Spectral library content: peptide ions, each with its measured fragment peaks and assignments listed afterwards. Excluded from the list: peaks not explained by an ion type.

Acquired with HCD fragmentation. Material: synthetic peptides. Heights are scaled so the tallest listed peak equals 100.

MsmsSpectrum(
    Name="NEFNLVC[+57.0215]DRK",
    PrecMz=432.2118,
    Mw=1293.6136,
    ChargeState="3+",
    ms2=[(120.081,19,"imm. F"),(152.111,13,"y2 2+"),(200.140,8,"internal NL-CO"),(216.098,29,"a2"),(226.083,14,"b2-H2O"),(228.135,5,"internal NL"),(244.093,18,"b2"),(262.119,18,"internal FN"),(289.640,37,"y4 2+"),(303.214,14,"y2"),(327.203,3,"internal NLV"),(339.174,28,"y5 2+"),(373.151,4,"b3-H2O"),(375.203,8,"internal FNL"),(391.162,6,"b3"),(395.716,34,"y6 2+"),(418.241,8,"y3"),(426.538,4,"parent-NH3 3+"),(444.224,29,"y7-NH3 2+"),(452.738,97,"y7 2+"),(505.205,5,"b4"),(517.759,7,"y8-NH3 2+"),(526.272,100,"y8 2+"),(560.262,5,"y4-H2O"),(578.272,63,"y4"),(581.788,14,"y9-H2O 2+"),(590.794,22,"y9 2+"),(618.289,6,"b5"),(677.341,28,"y5"),(790.425,9,"y6"),(904.469,3,"y7")]
)
P(correct): 99%

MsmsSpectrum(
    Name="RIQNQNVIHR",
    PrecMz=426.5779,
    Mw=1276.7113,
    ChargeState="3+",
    ms2=[(110.072,2,"imm. H"),(156.593,2,"y2 2+"),(175.120,8,"y1"),(185.165,21,"internal VI-CO"),(213.135,5,"y3 2+"),(213.160,7,"internal VI"),(243.110,2,"internal QN"),(256.651,5,"b4 2+"),(262.670,3,"y4 2+"),(270.193,4,"b2"),(312.178,13,"y2"),(319.691,3,"y5 2+"),(320.681,6,"b5 2+"),(350.220,1,"internal VIH"),(369.189,8,"b6-NH3 2+"),(375.209,3,"y6-NH3 2+"),(377.702,16,"b6 2+"),(383.721,2,"y6 2+"),(398.252,9,"b3"),(418.725,2,"b7-NH3 2+"),(420.579,3,"parent-H2O 3+"),(420.905,100,"parent-NH3 3+"),(440.742,2,"y7 2+"),(512.296,6,"b4"),(524.333,10,"y4"),(552.310,1,"b9 2+"),(638.375,8,"y5"),(640.356,5,"b5"),(754.398,8,"b6"),(853.467,2,"b7")]
)
P(correct): 99%

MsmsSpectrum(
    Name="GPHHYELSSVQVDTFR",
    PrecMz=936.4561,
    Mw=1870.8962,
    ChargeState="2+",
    ms2=[(110.071,41,"imm. H"),(127.086,13,"a2"),(175.119,14,"y1"),(235.118,7,"internal PH"),(247.129,17,"internal HH-CO"),(273.135,8,"internal HY-CO"),(274.130,64,"b3-H2O"),(275.126,35,"internal HH"),(292.140,50,"b3"),(301.129,15,"internal HY"),(322.186,10,"y2"),(401.205,34,"a4"),(423.234,56,"y3"),(429.200,31,"b4"),(538.263,10,"y4"),(543.255,5,"internal HYEL"),(564.269,16,"a5"),(592.261,16,"b5"),(637.330,7,"y5"),(721.308,15,"b6"),(765.392,10,"y6"),(781.891,5,"y13-H2O 2+"),(790.890,42,"y13 2+"),(806.391,8,"a7"),(816.392,5,"b7-H2O"),(834.393,11,"b7"),(850.408,10,"y14-H2O 2+"),(859.418,44,"y14 2+"),(927.449,8,"parent-H2O 2+"),(927.954,16,"parent-NH3 2+"),(951.493,17,"y8"),(1038.525,46,"y9"),(1151.609,35,"y10"),(1262.646,6,"y11-H2O"),(1263.630,5,"y11-NH3"),(1280.648,73,"y11"),(1426.691,5,"y12-NH3"),(1443.711,100,"y12"),(1580.763,54,"y13"),(1717.821,10,"y14")]
)
P(correct): 99%

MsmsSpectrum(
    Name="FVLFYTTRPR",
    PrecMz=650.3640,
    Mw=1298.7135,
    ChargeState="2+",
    ms2=[(112.087,4,"imm. R-NH3"),(120.081,37,"imm. F"),(136.076,7,"imm. Y"),(175.119,16,"y1"),(219.149,88,"a2"),(233.165,9,"internal LF-CO"),(247.144,100,"b2"),(255.144,4,"y2-NH3"),(261.160,10,"internal LF"),(272.172,24,"y2"),(360.228,40,"b3"),(397.220,7,"y6 2+"),(411.248,3,"y3-NH3"),(428.273,3,"y3"),(470.755,24,"y7 2+"),(479.305,5,"a4"),(507.293,5,"b4"),(512.295,5,"y4-NH3"),(518.778,3,"y8-NH3 2+"),(527.296,81,"y8 2+"),(529.322,10,"y4"),(576.829,22,"y9 2+"),(613.339,22,"y5-NH3"),(630.370,23,"y5"),(641.358,17,"parent-H2O 2+"),(776.405,33,"y6-NH3"),(793.433,37,"y6"),(923.475,35,"y7-NH3"),(940.500,37,"y7"),(1028.561,12,"b8"),(1036.559,38,"y8-NH3"),(1053.588,36,"y8"),(1125.603,4,"b9")]
)
P(correct): 99%